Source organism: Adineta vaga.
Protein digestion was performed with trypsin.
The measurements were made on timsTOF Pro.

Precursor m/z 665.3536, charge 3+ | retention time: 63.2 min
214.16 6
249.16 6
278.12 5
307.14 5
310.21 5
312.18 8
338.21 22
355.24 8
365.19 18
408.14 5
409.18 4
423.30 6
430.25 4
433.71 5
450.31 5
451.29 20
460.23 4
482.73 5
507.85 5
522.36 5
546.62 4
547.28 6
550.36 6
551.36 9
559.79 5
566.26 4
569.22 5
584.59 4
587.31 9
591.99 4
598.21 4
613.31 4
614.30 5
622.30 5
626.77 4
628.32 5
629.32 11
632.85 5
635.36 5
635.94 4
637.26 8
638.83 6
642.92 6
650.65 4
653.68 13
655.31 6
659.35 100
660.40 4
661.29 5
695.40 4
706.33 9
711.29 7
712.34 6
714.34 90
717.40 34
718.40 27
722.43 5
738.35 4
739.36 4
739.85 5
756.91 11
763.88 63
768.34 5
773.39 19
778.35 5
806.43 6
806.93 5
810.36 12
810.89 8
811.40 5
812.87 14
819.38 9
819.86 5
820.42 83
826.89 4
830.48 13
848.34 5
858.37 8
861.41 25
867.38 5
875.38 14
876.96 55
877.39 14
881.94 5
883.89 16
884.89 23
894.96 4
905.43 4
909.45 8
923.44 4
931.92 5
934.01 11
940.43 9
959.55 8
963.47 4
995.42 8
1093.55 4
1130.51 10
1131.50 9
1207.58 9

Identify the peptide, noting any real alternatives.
{"QLILVGDHC[Carbamidomethyl]QLGPVVMSK": "very high"}

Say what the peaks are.
* 214.16 = a2+
* 338.21 = b3-NH3+
* 355.24 = b3+
* 365.19 = y3+
* 409.18 = VGDH internal
* 450.31 = b4-H2O+
* 451.29 = b4-NH3+
* 547.28 = y15+++
* 550.36 = b5-NH3+
* 559.79 = y10++
* 628.32 = y11++
* 659.35 = p-H2O+++
* 714.34 = y13++
* 717.40 = y7+
* 756.91 = b14-H2O++
* 763.88 = y14++
* 806.43 = b15-H2O++
* 806.93 = b15-NH3++
* 820.42 = y15++
* 830.48 = y8+
* 876.96 = y16++